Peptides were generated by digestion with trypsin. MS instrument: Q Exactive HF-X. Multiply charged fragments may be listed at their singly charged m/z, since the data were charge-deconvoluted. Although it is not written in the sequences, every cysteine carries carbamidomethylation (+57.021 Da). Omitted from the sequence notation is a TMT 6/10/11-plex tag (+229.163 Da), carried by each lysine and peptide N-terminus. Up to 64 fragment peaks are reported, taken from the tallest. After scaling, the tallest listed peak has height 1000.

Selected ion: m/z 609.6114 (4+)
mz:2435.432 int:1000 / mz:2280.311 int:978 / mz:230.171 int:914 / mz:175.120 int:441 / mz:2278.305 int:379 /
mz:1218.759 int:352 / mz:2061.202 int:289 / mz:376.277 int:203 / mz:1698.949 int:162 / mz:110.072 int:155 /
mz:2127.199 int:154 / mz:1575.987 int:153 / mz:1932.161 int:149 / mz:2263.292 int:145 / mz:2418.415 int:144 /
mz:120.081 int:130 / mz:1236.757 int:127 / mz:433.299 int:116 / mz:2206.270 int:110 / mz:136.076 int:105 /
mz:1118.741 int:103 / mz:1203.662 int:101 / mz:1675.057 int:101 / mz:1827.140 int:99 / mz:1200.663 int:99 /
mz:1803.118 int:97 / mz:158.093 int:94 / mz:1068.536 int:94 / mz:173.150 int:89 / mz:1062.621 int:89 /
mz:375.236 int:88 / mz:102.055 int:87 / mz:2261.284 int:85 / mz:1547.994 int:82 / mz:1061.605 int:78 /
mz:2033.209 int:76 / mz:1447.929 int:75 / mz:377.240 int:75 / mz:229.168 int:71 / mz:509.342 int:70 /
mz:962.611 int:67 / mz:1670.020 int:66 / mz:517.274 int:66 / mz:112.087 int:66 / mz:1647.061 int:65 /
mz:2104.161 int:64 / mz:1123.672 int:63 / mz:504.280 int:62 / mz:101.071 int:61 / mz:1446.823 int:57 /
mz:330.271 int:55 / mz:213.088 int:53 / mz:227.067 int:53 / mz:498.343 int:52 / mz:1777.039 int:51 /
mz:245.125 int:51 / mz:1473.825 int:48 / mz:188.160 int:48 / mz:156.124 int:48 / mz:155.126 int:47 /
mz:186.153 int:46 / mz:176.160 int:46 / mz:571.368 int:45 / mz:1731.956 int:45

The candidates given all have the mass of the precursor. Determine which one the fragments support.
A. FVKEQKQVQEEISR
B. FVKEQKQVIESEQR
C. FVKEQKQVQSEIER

A fits best.

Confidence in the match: 0.99
Fragment ions:
- p, 2435.432
- tag ion, 230.171
- y_1, 175.120
- b_11, 2061.202
- b_7, 1575.987
- b_10, 1932.161
- immonium F, 120.081
- b_8, 1675.057
- b_9, 1803.118
- y_1-NH3, 158.093
- y_3, 375.236
- immonium E, 102.055
- a_7, 1547.994
- a_11, 2033.209
- b_6, 1447.929
- b_1, 377.240
- b_4, 962.611
- immonium R-NH3, 112.087
- a_8, 1647.061
- y_4, 504.280
- immonium Q, 101.071
- y_2-NH3, 245.125
- y_10, 1473.825